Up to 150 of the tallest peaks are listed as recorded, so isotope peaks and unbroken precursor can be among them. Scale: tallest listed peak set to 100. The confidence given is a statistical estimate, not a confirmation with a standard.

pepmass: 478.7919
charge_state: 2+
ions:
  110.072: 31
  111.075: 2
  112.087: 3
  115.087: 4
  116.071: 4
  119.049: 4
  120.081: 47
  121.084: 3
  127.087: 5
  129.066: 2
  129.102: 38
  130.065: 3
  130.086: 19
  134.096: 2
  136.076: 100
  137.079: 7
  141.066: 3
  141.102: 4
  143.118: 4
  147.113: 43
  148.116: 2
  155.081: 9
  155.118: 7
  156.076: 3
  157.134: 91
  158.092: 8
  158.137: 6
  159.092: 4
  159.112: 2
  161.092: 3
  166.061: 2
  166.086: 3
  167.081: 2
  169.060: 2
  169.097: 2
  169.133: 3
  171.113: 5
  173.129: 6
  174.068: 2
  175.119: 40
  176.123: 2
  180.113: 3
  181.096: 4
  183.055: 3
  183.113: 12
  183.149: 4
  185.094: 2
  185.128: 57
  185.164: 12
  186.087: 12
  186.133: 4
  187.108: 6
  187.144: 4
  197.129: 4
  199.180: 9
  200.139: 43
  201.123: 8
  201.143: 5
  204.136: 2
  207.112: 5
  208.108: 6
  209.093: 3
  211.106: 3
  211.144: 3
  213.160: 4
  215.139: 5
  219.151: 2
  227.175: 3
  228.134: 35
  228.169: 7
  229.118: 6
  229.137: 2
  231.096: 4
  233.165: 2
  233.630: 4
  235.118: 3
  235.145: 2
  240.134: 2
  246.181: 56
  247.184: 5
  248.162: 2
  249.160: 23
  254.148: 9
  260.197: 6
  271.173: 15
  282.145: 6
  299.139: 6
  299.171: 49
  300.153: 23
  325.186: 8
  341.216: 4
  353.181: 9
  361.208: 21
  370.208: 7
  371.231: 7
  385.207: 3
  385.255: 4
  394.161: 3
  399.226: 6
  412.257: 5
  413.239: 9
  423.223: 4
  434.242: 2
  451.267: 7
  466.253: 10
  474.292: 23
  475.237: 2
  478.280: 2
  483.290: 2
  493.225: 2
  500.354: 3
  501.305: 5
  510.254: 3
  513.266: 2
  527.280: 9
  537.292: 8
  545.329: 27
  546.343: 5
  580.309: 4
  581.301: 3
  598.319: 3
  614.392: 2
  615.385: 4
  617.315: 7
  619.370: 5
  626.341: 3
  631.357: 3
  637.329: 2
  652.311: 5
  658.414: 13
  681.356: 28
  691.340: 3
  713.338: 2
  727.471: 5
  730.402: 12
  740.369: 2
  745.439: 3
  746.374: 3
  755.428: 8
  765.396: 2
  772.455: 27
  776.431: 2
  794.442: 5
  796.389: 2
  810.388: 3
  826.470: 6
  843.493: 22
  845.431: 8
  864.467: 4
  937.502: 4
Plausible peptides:
* LANLALDVK (prob. 0.99)
Molecular formula: C43H77N11O13
Monoisotopic mass: 955.5702 Da
Share of listed intensity explained: 42%
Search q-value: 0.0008
Peak assignments:
m/z 129.102: y1-H2O
m/z 130.086: y1-NH3
m/z 147.113: y1
m/z 148.116: y1+i
m/z 157.134: a2
m/z 158.137: a2+i
m/z 185.128: b2
m/z 186.133: b2+i
m/z 228.169: y2-H2O
m/z 246.181: y2
m/z 247.184: y2+i
m/z 271.173: a3
m/z 282.145: b3-NH3
m/z 299.171: b3
m/z 300.153: internal-ALD
m/z 361.208: y3
m/z 370.208: internal-ANLA
m/z 399.226: internal-ALDV
m/z 412.257: b4
m/z 413.239: internal-LALD
m/z 474.292: y4
m/z 483.290: b5
m/z 545.329: y5
m/z 658.414: y6
m/z 755.428: y7-NH3
m/z 772.455: y7
m/z 826.470: y8-NH3
m/z 843.493: y8

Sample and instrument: The study's record names Spodoptera frugiperda and Trichoplusia ni. Proteogenomic resource study building genome assemblies and gene predictions for the insect cell lines Sf21 (Spodoptera frugiperda) and High Five (Trichoplusia ni). Deep proteomes of each cell line were acquired to validate predicted genes; there is no experimental treatment. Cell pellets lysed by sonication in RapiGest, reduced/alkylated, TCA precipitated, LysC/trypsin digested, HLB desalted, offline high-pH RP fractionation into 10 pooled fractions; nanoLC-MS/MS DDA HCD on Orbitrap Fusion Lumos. The digestion used trypsin. Multiply charged fragments may be listed at their singly charged m/z, since the data were charge-deconvoluted.